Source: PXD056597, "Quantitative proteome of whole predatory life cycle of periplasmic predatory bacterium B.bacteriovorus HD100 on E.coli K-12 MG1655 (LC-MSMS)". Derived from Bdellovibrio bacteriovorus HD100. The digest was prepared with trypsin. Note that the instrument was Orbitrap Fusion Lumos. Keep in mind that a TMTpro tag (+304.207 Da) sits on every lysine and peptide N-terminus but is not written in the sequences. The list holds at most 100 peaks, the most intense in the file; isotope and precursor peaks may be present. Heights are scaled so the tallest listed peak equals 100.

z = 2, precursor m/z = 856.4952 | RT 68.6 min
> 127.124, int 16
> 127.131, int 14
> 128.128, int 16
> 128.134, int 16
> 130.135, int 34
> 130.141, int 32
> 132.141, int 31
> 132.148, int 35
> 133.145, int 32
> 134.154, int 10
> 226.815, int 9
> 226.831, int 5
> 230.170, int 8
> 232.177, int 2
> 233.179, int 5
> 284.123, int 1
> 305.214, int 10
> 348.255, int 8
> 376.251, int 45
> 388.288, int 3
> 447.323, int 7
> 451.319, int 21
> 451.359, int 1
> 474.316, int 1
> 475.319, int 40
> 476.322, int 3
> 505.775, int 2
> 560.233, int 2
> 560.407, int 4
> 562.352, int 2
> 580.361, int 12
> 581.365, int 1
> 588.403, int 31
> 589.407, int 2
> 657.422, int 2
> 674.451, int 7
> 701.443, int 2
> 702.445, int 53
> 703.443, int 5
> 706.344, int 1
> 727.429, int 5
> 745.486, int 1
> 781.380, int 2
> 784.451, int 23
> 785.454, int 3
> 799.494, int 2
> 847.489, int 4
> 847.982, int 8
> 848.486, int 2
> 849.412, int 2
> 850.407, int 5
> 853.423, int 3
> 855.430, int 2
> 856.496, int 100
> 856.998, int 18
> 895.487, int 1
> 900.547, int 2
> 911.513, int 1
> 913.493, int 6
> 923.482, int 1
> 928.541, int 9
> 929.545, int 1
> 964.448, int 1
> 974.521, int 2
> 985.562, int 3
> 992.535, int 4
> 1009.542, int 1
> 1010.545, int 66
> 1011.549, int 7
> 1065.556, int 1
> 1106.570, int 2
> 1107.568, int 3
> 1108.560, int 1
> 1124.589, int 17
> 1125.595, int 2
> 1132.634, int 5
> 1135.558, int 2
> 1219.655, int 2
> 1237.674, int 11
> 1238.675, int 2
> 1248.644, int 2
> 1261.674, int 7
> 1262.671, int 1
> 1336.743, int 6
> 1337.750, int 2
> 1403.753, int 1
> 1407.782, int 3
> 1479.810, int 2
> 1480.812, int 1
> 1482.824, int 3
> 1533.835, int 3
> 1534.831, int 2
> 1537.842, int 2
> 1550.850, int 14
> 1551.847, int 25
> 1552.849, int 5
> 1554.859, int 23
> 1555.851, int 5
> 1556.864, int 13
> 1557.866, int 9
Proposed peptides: {"AVLNPEGFEK": "99%"}
Formula: C66[13C]14H128N14[15N]4O22
Precursor error: -2.5 ppm
Share of listed intensity explained: 82%
Bonds covered: 9 of 9
From protein: Fumarate hydratase class I (fumB, Q6ML67)
Protein positions: 271-280
Observed mass: 1710.976 Da
Residues the ladder does not order: none
Fragment matches: y1 = 451.32; y2 = 580.36; y3 = 727.43; y4 = 784.45; y5 = 913.49; y6 = 1010.55; y6(2+) = 505.78; y7 = 1124.59; y8 = 1237.67; y9 = 1336.74; b1 = 376.25; b2 = 475.32; b3 = 588.40; b4 = 702.45; b5 = 799.49; b6 = 928.54; b7 = 985.56; b8 = 1132.63; b9 = 1261.67; y2-18 = 562.35; y5-18 = 895.49; y6-18 = 992.54; y7-18 = 1106.57; y7-17 = 1107.57; y8-18 = 1219.66; b6-17 = 911.51; a1 = 348.26; a2 = 447.32; a3 = 560.41; a4 = 674.45; a6 = 900.55; precursor-18(2+) = 847.49; precursor-17(2+) = 847.98; precursor(2+) = 856.50; internal PEG = 284.12; internal PEGFE = 560.23; whole tag = 305.21; reporter = 127.12; reporter = 127.13; reporter = 128.13; reporter = 128.13; reporter = 130.14; reporter = 130.14; reporter = 132.14; reporter = 132.15; reporter = 133.15; reporter = 134.15; b2 M+1 = 476.32; y2 M+1 = 581.37; b3 M+1 = 589.41; b4 M+1 = 703.44; y4 M+1 = 785.45; precursor-17(2+) M+1 = 848.49; precursor(2+) M+1 = 857.00; b6 M+1 = 929.55; y6 M+1 = 1011.55; y7 M+1 = 1125.60; y8 M+1 = 1238.68; b9 M+1 = 1262.67; y9 M+1 = 1337.75